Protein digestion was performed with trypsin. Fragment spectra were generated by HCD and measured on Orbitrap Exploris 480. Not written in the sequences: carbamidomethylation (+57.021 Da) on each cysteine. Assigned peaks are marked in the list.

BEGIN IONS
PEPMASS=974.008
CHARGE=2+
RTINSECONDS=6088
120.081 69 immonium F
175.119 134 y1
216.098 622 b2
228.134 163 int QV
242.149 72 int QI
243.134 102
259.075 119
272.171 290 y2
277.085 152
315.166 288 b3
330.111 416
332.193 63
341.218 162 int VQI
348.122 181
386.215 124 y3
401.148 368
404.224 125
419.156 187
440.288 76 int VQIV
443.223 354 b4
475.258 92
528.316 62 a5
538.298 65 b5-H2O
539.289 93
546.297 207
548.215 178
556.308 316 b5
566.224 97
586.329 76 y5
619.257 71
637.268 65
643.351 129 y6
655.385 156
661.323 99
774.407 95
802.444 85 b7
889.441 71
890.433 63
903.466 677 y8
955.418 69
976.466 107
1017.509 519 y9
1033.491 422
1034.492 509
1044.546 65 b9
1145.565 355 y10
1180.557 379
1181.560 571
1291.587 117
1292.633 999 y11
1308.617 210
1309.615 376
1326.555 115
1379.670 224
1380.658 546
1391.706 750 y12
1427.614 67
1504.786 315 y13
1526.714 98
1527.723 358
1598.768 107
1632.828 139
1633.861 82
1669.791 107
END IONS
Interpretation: SQVQIVFQNPYGSLNPR 99%
PTMs: none | Theoretical neutral mass: 1946.0010 Da | Share of listed intensity explained: 47% | Bonds covered: 13 of 16 | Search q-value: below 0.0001 | Neutral mass: 1946.001 Da | Order not fixed by the main ion series: S1-Q2, P10-Y11, S13-L14
Another precursor seems to contribute: EM[Oxidation]AAFAQFGSDLDAATQR, 2+, precursor 972.94. Ions: b2 277.085, b3 348.122, y3 404.224, b4 419.156, y4 475.258, y5 546.297, b5 566.224, b6 637.268, y6 661.323, y7 774.407, y8 889.441, y9 976.466, y10 1033.491, y11 1180.557, y12 1308.617, y14 1526.714